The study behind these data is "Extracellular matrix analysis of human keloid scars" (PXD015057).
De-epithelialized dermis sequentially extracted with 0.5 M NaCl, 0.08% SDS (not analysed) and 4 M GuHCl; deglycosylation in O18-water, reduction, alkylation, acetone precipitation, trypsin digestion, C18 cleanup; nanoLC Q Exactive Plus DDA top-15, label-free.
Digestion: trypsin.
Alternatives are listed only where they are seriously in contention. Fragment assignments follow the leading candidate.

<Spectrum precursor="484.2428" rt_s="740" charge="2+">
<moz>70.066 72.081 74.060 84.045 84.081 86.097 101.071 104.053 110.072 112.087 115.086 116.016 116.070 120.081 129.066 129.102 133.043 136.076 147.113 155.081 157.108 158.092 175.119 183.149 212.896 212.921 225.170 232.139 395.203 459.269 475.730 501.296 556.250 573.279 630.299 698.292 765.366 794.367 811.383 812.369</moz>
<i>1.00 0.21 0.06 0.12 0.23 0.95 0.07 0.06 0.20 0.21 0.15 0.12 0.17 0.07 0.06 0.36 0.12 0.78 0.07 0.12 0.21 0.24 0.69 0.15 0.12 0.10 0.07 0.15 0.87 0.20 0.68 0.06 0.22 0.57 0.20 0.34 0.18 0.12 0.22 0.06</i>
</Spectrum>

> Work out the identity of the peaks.
175.119 = y1, 395.203 = y3, 698.292 = y6, 811.383 = y7, 573.279 = b5, 630.299 = b6, 157.108 = y1-H2O, 158.092 = y1-NH3, 556.250 = b5-NH3, 475.730 = p-NH3 2+, 86.097 = imm L/I, 104.053 = imm M, 112.087 = imm R-NH3, 136.076 = imm Y

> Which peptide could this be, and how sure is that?
RLGMDGYR 99%

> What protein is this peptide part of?
Lysozyme C (LYZ, P61626), residues 32 to 39.

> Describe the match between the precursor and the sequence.
Calc. m/z 484.2425, error +0.5 ppm.

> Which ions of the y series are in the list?
y1, y3, y6 and y7.

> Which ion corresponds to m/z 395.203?
The ion y3 gives the peak at m/z 395.203; it corresponds to the last 3 residues (GYR), charge 1+.